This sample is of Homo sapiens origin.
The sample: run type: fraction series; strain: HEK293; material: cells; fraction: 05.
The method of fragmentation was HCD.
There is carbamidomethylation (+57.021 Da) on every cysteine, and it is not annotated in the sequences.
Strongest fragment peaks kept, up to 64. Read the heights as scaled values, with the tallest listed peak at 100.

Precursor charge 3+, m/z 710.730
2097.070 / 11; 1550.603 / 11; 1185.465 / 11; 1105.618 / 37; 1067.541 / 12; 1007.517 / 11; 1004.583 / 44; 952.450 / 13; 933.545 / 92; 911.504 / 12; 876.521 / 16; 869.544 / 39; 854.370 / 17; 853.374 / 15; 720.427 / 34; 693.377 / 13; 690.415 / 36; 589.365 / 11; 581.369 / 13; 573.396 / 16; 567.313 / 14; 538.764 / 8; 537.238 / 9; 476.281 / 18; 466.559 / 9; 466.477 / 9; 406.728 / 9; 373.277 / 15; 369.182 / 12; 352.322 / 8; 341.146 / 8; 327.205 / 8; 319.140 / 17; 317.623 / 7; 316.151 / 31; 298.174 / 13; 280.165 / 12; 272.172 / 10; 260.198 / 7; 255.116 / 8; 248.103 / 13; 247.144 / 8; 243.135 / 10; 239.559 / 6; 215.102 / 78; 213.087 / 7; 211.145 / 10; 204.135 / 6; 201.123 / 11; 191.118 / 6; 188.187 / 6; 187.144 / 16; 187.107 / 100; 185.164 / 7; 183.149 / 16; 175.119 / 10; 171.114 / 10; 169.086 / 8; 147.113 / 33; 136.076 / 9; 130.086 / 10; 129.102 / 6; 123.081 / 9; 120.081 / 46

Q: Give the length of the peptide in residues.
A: 21 residues long.

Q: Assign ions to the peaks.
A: 147.113 y1 +K; 260.198 y2 +I; 373.277 y3 +L; 187.144 y3++; 573.396 y5 +TV; 720.427 y6 +M(+15.99); 876.521 y8 +GV; 933.545 y9 +G; 1004.583 y10 +A; 1105.618 y11 +T; 215.102 b2 +DV; 316.151 b3 +T; 129.102 y1-H2O; 130.086 y1-NH3; 869.544 y9-CH4SO; 187.107 a2; 171.114 int(LG); 183.149 int(PL-CO); 201.123 int(VT); 211.145 int(PL); 243.135 int(IE); 280.165 int(VTP-H2O); 298.174 int(VTP); 581.369 int(PLSLGI)

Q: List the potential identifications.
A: DVTPLSLGIETAGGVM(+15.99)TVLIK
Estimated probability: 99%

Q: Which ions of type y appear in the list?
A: y1, y2, y3, y5, y6, y8, y9, y10 and y11.

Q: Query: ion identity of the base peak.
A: m/z 187.107 represents a2, namely the first 2 residues (DV), charge 1+, minus CO.

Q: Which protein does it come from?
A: Heat shock cognate 71 kDa protein (HSPA8, P11142), residues 395 to 415.